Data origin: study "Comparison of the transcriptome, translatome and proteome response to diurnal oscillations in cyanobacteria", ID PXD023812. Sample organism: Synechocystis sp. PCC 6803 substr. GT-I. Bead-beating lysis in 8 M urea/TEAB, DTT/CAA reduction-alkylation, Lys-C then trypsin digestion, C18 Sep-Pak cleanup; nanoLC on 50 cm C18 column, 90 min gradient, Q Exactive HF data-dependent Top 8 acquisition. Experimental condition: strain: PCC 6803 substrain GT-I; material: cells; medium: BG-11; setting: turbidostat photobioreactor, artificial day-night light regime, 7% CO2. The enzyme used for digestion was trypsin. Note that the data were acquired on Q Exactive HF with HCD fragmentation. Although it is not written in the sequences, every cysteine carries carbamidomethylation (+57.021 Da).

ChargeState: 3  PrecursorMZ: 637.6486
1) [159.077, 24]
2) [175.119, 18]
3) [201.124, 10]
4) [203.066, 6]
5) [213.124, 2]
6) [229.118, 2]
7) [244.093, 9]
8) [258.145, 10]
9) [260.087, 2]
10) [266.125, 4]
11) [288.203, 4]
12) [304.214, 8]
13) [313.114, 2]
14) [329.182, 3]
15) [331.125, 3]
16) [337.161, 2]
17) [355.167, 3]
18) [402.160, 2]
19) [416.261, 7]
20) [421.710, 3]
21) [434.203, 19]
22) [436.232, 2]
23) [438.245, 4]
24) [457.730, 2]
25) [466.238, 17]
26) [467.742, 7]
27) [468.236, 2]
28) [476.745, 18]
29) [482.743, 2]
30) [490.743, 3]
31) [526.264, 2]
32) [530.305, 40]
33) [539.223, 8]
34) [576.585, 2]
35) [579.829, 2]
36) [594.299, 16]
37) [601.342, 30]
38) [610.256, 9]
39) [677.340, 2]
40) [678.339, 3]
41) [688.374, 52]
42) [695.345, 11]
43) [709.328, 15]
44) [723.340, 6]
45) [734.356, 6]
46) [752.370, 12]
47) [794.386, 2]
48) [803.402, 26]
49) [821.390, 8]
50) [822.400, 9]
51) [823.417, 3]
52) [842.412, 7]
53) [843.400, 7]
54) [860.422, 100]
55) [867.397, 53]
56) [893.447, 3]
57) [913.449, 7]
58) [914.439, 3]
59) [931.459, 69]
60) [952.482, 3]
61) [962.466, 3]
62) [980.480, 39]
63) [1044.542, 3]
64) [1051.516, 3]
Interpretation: SAVAHQTGN(deam)LAGDSANQLR (0.99)
Formula: C77H127N27O30 | Error: -0.1 ppm | Explained intensity: 85% | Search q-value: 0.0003 | Protein: Carboxysome assembly protein CcmM (ccmM, P72758) | Location: 352-370
Labelled peaks: 175.119 y1; 288.203 y2; 416.261 y3; 530.305 y4; 601.342 y5; 688.374 y6; 803.402 y7; 860.422 y8; 931.459 y9; 1044.542 y10; 159.077 b2; 258.145 b3; 329.182 b4; 466.238 b5; 594.299 b6; 695.345 b7; 752.370 b8; 867.397 b9; 434.203 b9++; 980.480 b10; 490.743 b10++; 1051.516 b11; 526.264 b11++; 842.412 y8-H2O; 843.400 y8-NH3; 421.710 y8-H2O++; 913.449 y9-H2O; 914.439 y9-NH3; 677.340 b7-H2O; 734.356 b8-H2O; 962.466 b10-H2O; 438.245 a5; 952.482 a10; 201.124 N(deam)L-CO internal; 203.066 DS internal; 229.118 N(deam)L internal; 244.093 AGD internal; 260.087 GDS internal; 266.125 HQ internal; 331.125 AGDS internal; 337.161 AHQ internal; 402.160 QTGN(deam) internal; 436.232 VAHQ internal